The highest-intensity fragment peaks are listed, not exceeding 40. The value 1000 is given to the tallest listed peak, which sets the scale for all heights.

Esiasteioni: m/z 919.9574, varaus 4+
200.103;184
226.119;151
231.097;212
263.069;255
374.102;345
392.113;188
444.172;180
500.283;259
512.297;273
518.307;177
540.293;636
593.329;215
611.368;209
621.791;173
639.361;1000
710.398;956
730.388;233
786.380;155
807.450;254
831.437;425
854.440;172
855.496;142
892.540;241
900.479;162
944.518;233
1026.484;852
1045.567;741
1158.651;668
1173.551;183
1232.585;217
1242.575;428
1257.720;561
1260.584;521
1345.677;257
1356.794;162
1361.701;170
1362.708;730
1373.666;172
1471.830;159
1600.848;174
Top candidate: TELRPQEGDFSIEDM(+15.99)IAQEDVVITITHEGFIK
Reliability: 99%
Mods: oxidation on M15 | Intensity explained: 62% | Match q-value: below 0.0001 | Species: Chlorobaculum tepidum | Measured neutral mass: 3675.800 Da | Order taken from the database: T1-E2, L3-R4, P5-E7, G8-D9, E13-I16, A17-Q18, E19-D20, E28-K32
Interpreted peaks: y5 593.33, y6 730.39, y7 831.44, y8 944.52, y9 1045.57, y10 1158.65, y11 1257.72, y12 1356.79, y14 1600.85, y16^2 900.48, b2 231.10, b4 500.28, b7 854.44, b9 1026.48, b10 1173.55, b11 1260.58, b12 1373.67, b11-H2O 1242.58, b11-H2O^2 621.79, a11 1232.59, a12 1345.68, internal AQ 200.10, internal PQ 226.12, internal DM(+15.99) 263.07, internal EDM(+15.99)-H2O 374.10, internal EDM(+15.99) 392.11, internal AQED 444.17

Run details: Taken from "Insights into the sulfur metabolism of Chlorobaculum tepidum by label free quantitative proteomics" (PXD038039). Organism: Chlorobaculum tepidum TLS. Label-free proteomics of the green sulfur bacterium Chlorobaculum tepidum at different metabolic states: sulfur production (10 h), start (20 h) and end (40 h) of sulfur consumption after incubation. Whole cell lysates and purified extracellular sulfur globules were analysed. Sample details: material: whole cell lysate; time: 40 hours post incubation. Proteolytic enzyme: trypsin. For these spectra the fragmentation method was HCD.